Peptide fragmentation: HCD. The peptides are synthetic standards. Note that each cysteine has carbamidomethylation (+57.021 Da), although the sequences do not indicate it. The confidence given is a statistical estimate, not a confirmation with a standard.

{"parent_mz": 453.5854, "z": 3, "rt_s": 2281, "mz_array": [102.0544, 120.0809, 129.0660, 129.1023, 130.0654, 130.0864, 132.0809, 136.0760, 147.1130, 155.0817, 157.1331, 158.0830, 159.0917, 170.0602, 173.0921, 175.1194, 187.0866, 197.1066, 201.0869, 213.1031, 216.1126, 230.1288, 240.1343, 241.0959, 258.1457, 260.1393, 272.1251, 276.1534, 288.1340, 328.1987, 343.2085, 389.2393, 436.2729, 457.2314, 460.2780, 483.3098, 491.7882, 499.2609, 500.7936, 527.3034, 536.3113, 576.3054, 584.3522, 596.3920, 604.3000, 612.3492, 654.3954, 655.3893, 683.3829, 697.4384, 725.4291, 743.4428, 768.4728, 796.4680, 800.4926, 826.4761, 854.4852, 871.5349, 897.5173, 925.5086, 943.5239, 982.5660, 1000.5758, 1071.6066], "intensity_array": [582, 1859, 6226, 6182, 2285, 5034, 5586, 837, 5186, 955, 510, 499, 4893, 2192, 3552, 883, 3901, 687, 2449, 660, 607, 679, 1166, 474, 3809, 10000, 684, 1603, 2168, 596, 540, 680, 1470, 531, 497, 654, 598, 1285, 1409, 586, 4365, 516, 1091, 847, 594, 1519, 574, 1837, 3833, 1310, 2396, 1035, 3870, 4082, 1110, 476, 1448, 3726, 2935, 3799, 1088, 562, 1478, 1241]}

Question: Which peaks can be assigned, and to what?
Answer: 147.11 = y1 +K, 276.15 = y2 +E, 389.24 = y3 +L, 460.28 = y4 +A, 800.49 = y7 +ARL, 871.53 = y8 +A, 436.27 = y8 2+, 1000.58 = y9 +E, 500.79 = y9 2+, 1071.61 = y10 +A, 536.31 = y10 2+, 288.13 = b2 +TW, 129.10 = y1-H2O, 130.09 = y1-NH3, 258.15 = y2-H2O, 982.57 = y9-H2O, 491.79 = y9-H2O 2+, 527.30 = y10-H2O 2+, 260.14 = a2, 272.13 = internal-AEA, 102.05 = imm. E, 159.09 = imm. W

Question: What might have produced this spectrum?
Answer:
* TWAEAARLALEK 0.99

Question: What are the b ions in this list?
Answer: b2.

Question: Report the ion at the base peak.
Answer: The ion observed at m/z 260.1393 is a2. It represents the first 2 residues (TW), charge 1+, minus CO.